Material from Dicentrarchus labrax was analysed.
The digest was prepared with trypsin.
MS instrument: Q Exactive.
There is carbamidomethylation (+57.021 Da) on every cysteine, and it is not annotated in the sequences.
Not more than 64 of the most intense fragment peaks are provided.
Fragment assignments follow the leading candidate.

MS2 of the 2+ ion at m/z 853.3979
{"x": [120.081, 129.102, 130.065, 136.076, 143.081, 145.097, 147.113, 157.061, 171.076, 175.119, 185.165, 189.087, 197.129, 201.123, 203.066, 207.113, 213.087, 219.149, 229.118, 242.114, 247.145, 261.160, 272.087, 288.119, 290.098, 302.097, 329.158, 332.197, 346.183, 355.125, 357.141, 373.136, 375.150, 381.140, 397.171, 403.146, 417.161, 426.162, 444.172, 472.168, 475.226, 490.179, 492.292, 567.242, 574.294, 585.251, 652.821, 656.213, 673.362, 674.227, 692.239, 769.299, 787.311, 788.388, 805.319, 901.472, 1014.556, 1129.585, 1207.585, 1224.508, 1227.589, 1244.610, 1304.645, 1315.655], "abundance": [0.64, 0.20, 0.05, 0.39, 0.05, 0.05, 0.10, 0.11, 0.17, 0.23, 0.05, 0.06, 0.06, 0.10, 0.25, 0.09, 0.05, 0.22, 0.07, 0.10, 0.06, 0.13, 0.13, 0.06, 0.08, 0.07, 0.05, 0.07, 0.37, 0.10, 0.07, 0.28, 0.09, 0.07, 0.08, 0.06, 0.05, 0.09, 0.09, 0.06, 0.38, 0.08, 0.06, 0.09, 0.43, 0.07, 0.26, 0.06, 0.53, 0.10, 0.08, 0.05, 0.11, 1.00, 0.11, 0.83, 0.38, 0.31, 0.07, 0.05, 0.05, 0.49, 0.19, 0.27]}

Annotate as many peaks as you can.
{"171.076": "internal-ST-H2O", "175.119": "y1", "189.087": "internal-ST", "201.123": "internal-DL-CO", "203.066": "b2", "229.118": "internal-DL", "272.087": "b3-H2O", "288.119": "internal-TAD", "290.098": "b3", "302.097": "internal-ADD", "329.158": "y3-NH3", "346.183": "y3", "373.136": "b4-H2O", "375.150": "internal-DSTA", "403.146": "internal-TADD", "444.172": "b5-H2O", "475.226": "y4", "574.294": "y5", "673.362": "y6", "674.227": "b7-H2O", "692.239": "b7", "787.311": "b8-H2O", "788.388": "y7", "805.319": "b8", "901.472": "y8", "1014.556": "y9", "1129.585": "y10", "1227.589": "y11-NH3", "1244.610": "y11", "1315.655": "y12"}

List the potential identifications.
SDSTADDLIDVVEGNR (0.99)

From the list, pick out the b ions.
b2, b3, b7 and b8.

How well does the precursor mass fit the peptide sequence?
Error +0.6 ppm vs. calculated m/z 853.3974.

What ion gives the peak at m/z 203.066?
The identity of the m/z 203.066 peak is b2: the first 2 residues (SD), charge 1+.

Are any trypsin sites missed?
Missed cleavages: none.